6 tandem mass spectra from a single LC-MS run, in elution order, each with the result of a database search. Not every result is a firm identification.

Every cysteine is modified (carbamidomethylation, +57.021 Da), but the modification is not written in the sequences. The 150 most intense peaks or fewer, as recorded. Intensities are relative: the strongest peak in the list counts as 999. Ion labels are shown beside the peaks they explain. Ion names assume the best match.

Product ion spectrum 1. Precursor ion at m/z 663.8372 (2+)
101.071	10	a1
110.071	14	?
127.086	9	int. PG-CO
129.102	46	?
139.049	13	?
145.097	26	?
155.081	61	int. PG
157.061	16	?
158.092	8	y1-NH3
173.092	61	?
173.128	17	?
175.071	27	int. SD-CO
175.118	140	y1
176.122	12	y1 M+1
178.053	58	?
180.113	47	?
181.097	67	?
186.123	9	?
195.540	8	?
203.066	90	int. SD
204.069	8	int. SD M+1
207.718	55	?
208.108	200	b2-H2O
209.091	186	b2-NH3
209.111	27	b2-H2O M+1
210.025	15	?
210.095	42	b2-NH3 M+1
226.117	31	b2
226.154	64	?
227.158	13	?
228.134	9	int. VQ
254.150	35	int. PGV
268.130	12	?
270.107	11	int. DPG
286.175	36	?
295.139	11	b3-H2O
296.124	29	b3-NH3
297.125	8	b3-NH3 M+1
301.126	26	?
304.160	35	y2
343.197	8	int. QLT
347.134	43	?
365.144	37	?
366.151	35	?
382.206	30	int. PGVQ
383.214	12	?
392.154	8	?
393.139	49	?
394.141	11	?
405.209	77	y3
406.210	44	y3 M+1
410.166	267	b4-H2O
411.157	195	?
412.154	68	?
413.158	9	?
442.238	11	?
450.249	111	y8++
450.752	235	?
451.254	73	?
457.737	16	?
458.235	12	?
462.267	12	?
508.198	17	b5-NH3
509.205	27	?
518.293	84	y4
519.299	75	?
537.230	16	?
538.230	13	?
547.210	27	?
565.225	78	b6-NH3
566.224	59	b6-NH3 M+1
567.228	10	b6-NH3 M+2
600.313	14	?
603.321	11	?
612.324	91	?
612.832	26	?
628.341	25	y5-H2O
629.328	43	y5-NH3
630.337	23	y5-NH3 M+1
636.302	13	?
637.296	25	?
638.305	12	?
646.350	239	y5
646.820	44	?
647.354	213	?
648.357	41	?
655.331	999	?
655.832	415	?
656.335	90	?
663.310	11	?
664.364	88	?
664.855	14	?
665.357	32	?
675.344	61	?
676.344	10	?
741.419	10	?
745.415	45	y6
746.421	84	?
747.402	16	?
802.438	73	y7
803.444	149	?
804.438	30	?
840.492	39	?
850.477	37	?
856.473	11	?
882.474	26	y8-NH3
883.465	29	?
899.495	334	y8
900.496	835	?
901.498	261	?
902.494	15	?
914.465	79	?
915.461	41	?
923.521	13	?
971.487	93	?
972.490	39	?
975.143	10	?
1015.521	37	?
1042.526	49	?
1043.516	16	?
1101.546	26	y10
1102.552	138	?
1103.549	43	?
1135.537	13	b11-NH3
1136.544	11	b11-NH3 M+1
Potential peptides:
1. QPSDPGVQLTER | 99%
Mods: none; Monoisotopic mass: 1325.6575 Da; Bonds covered: 9 of 11; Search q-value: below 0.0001

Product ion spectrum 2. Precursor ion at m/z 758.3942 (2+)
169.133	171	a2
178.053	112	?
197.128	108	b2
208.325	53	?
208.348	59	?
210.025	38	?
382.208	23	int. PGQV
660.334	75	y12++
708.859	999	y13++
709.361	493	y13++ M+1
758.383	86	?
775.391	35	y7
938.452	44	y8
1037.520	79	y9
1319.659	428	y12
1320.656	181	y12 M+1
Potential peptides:
1. VPPGQVYTSVESPR | 90%
Mods: none; Monoisotopic mass: 1514.7729 Da; Bonds covered: 5 of 13; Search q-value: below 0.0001

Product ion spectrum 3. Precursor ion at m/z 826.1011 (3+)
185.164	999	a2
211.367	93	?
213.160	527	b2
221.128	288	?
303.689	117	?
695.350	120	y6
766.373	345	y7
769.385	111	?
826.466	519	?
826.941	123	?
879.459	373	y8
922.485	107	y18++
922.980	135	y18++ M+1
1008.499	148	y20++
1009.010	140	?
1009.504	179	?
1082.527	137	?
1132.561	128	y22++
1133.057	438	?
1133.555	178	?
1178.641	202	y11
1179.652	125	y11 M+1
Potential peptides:
1. VITFGDGSEIAAHSVILASGVNYR | 90%
Mods: none; Monoisotopic mass: 2475.2758 Da; Bonds covered: 7 of 23; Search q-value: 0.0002

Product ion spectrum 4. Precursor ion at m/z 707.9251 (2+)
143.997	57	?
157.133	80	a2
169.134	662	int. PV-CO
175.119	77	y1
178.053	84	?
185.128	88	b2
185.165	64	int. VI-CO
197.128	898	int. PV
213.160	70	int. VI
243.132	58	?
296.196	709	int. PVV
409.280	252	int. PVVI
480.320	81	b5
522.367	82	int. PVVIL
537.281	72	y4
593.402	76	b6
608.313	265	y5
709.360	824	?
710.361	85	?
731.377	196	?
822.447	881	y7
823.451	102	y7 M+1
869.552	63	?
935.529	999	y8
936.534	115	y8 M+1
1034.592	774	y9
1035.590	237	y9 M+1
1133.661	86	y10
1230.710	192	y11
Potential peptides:
1. IAPVVILTAFSQR | 99%
Mods: none; Monoisotopic mass: 1413.8344 Da; Bonds covered: 8 of 12; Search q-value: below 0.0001

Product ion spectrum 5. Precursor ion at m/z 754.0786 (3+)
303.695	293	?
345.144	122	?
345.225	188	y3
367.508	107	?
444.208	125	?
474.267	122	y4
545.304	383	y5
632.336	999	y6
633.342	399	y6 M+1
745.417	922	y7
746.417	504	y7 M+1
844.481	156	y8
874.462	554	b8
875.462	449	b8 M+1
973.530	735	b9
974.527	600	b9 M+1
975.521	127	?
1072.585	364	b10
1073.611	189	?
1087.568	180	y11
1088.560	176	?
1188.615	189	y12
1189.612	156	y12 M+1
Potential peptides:
1. KAFLDDLAVVTGGEVISAEIGR | 90%
Mods: none; Monoisotopic mass: 2259.2111 Da; Bonds covered: 10 of 21; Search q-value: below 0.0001

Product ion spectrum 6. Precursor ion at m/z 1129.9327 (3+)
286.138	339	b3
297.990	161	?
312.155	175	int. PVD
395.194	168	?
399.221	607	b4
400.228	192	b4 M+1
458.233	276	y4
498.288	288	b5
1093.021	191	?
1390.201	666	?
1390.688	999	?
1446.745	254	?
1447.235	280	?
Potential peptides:
1. GVELVLPVDVLAATGFAADAEHEVVAATAIPADR | 60%

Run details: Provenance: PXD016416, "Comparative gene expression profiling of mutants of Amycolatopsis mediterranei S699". The biological source of the sample is Amycolatopsis mediterranei S699. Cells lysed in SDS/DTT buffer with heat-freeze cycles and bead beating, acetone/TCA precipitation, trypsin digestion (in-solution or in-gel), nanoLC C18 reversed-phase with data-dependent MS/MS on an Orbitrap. Conditions of this sample: material: cells. For digestion, trypsin was used. The peptides were measured on Q Exactive.